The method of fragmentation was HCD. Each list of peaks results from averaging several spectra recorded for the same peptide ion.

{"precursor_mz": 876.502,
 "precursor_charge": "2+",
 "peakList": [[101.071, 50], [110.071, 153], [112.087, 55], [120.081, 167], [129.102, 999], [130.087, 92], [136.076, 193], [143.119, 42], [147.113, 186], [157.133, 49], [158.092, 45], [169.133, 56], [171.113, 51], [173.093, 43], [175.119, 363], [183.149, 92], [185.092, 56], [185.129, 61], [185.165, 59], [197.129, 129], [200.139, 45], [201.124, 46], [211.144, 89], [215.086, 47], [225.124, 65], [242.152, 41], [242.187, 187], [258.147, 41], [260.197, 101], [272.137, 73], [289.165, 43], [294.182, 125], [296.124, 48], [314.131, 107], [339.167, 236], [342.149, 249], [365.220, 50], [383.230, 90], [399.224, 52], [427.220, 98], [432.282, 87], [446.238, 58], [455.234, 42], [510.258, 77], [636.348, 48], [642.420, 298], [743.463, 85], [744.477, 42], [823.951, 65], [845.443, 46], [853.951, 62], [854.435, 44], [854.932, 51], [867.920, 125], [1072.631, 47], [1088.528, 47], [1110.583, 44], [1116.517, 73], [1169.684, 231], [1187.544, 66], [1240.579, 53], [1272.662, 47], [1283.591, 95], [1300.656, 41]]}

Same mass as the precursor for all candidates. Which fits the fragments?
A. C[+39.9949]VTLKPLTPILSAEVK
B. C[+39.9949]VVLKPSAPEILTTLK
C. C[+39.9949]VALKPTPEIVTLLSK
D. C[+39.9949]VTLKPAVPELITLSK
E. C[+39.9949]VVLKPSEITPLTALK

Option E, C[+39.9949]VVLKPSEITPLTALK. Count the b and y ions that match: 1 for A, 6 for B, 1 for C, 1 for D and 10 for E.

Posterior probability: 99%
Annotated peaks:
ion	m/z
y1-H2O	129.102
y1-NH3	130.087
y1	147.113
a2	215.086
y2-H2O	242.187
y2	260.197
int(PSE-H2O)	296.124
int(PSE)	314.131
b3	342.149
int(PLTA)	383.230
int(PSEI)	427.220
y4	432.282
b4	455.234
y6	642.420
y7	743.463
y7 iso1	744.477
y10	1072.631
b10	1110.583
y11	1169.684